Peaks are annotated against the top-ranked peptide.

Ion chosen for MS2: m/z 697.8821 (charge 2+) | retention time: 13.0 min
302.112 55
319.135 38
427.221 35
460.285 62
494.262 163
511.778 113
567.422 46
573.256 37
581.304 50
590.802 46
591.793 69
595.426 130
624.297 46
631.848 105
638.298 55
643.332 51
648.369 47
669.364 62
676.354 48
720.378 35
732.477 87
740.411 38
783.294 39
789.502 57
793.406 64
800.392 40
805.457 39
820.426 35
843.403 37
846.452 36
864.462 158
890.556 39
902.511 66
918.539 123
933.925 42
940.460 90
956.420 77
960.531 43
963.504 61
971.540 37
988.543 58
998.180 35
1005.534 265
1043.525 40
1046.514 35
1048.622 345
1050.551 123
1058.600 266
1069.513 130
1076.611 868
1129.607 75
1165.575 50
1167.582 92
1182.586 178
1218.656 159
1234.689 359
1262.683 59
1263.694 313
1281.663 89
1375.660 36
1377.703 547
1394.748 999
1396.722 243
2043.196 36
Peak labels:
| m/z | ion |
|---|---|
| 1076.611 | b10 |
| 1234.689 | a11 |
| 1058.600 | b10-H2O |
| 1182.586 | y10 |
| 595.426 | b5 |
| 1069.513 | y9 |
| 918.539 | b8 |
| 631.848 | b11++ |
| 1281.663 | y11 |
| 732.477 | b6 |
| 956.420 | y8 |
| 591.793 | y10++ |
| 1262.683 | b11 |
| 988.543 | b9-NH3 |
| 789.502 | b7 |
| 302.112 | y2-NH3 |
| 1165.575 | y10-NH3 |
| 783.294 | y7-NH3 |
| 319.135 | y2 |
Top hit: LVLIRHGESAWN (very strong, 99%)
Calculated monoisotopic mass: 1393.7466 Da | Backbone bonds with an ion: 10 of 11 | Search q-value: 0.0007 | From protein: Phosphoglycerate mutase 1 (Pgam1, Q9DBJ1) | Residues: 6-17 | Protein's organism: Mus musculus | Observed mass: 1393.750 Da

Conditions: The material is from Mus musculus. Protease treatment was omitted before the peptides were measured. Acquisition was done on timsTOF Pro.